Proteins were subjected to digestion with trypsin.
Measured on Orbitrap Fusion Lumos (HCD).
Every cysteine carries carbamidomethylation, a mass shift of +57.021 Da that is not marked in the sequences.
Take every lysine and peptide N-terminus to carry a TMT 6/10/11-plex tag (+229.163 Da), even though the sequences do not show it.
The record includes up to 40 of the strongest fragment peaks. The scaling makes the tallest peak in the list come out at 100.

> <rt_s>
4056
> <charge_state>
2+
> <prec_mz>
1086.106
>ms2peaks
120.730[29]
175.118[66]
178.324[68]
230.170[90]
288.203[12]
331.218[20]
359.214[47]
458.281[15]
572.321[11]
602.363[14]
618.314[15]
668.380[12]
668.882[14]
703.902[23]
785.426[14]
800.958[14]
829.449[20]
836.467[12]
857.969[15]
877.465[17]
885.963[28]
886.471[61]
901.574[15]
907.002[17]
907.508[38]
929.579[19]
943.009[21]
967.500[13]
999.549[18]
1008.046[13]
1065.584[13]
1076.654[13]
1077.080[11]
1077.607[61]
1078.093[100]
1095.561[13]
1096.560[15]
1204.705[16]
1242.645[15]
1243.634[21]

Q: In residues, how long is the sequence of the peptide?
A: 14 amino acid residues.

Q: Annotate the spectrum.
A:
  175.118 y1 +R
  288.203 y2 +L
  602.363 y5 +SNL
  836.467 y7 +AY
  967.500 y8 +M
  1095.561 y9 +Q
  1242.645 y10 +F
  907.002 y13^2 +VNK
  359.214 b1 +E
  458.281 b2 +V
  572.321 b3 +N
  929.579 b4 +K
  1076.654 b5 +F
  1204.705 b6 +Q
  668.380 b7^2 +M
  703.902 b8^2 +A
  785.426 b9^2 +Y
  885.963 b11^2 +SN
  877.465 b11-17^2
  331.218 a1
  1077.607 precursor-17^2
  230.170 tag ion
  668.882 b7^2 13C
  1096.560 y9 13C

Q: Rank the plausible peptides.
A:
#1 EVNKFQMAYSNLLR: secure

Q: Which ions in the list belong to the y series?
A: y1, y2, y5, y7, y8, y9, y10 and y13.

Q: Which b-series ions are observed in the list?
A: b1, b2, b3, b4, b5, b6, b7, b8, b9 and b11.

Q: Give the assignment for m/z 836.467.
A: The ion observed at m/z 836.467 is y7. It represents the last 7 residues (AYSNLLR), charge 1+.

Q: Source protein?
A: Signal recognition particle 14 kDa protein (SRP14, P37108), residues 75 to 88.